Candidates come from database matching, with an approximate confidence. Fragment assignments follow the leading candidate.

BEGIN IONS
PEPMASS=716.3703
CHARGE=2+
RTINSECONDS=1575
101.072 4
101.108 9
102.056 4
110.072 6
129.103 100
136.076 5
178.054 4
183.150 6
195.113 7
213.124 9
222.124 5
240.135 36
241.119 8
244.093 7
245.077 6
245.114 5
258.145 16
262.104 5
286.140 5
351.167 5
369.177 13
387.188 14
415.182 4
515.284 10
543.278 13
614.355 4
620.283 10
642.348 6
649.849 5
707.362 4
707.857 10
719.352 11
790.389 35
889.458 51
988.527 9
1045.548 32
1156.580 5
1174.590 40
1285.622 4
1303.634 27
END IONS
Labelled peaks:
ion	m/z
y2 +QD	262.104
y5 +RAM	620.283
y6 +V	719.352
y7 +A	790.389
y8 +V	889.458
y9 +V	988.527
y10 +G	1045.548
y11 +E	1174.590
y12 +E	1303.634
b2 +KE	258.145
b3 +E	387.188
b5 +GV	543.278
b6 +V	642.348
b12^2	649.849
y2-H2O	244.093
y2-NH3	245.077
y11-H2O	1156.580
y12-H2O	1285.622
b2-H2O	240.135
b2-NH3	241.119
b3-H2O	369.177
a1	101.108
a5	515.284
a6	614.355
parent-H2O^2	707.362
parent-NH3^2	707.857
int EGV	286.140
int EEGV	415.182
imm. Q	101.072
imm. E	102.056
Top candidate: KEEGVVAVRAMQD
Confidence in the match: 99%
Formula: C59H102N18O21S
Calculated monoisotopic mass: 1430.7188 Da
Error: +5.1 ppm
Matched intensity: 73%
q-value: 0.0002
Species: Macrostomum lignano
Precursor neutral mass: 1430.726 Da
Order not fixed by the main ion series: R9-M11

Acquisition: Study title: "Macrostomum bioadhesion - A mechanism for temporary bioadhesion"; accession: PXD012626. Species sampled: Macrostomum lignano. Experimental condition: strain: DV1; material: tail tissue; extract: deglycosylated. Protease used: Lys-N. Spectra from Q Exactive, fragmentation method HCD.